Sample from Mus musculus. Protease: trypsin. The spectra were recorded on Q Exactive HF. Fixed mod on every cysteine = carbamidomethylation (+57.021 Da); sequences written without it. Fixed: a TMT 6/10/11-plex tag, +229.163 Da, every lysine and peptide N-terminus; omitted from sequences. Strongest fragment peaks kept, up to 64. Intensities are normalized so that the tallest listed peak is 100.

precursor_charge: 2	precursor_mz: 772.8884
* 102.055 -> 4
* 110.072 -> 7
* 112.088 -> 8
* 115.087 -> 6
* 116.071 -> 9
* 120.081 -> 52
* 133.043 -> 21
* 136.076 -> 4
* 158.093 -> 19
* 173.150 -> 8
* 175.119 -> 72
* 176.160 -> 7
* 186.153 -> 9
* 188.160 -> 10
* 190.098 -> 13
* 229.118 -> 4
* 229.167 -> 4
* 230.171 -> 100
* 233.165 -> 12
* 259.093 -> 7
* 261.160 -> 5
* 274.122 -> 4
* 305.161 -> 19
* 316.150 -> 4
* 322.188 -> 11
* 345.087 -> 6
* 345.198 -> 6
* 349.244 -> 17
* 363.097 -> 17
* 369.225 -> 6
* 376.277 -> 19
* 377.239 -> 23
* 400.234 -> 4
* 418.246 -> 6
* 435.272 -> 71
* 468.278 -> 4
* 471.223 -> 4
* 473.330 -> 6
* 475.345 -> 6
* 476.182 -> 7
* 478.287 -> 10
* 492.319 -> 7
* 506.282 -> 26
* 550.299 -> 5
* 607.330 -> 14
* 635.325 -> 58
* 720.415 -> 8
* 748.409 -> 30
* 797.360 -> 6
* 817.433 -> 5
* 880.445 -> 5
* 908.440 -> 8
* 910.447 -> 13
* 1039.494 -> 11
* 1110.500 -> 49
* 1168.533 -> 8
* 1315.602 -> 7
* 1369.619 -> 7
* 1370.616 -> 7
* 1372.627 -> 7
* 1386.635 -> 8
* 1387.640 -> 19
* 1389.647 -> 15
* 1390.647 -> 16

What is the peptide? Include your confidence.
FEELCSDLFR 99%

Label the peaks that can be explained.
175.119: y1+ +R, 322.188: y2+ +F, 435.272: y3+ +L, 550.299: y4+ +D, 797.360: y6+ +CS, 910.447: y7+ +L, 1039.494: y8+ +E, 1168.533: y9+ +E, 377.239: b1+ +F, 506.282: b2+ +E, 635.325: b3+ +E, 748.409: b4+ +L, 908.440: b5+ +C, 1110.500: b7+ +SD, 158.093: y1-NH3+, 305.161: y2-NH3+, 418.246: y3-NH3+, 349.244: a1+, 478.287: a2+, 607.330: a3+, 720.415: a4+, 880.445: a5+, 229.118: int DL, 233.165: int LF-CO, 259.093: int EE, 261.160: int LF, 274.122: int LC, 316.150: int SDL, 345.087: int CSD-H2O, 363.097: int CSD, 476.182: int LCSD, 102.055: E immonium, 112.088: R-NH3 immonium, 120.081: F immonium, 133.043: C(cam) immonium, 230.171: tag ion

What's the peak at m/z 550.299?
The peak at m/z 550.299 is assigned to y4+, which represents the last 4 residues (DLFR), charge 1+.

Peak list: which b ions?
b1, b2, b3, b4, b5 and b7.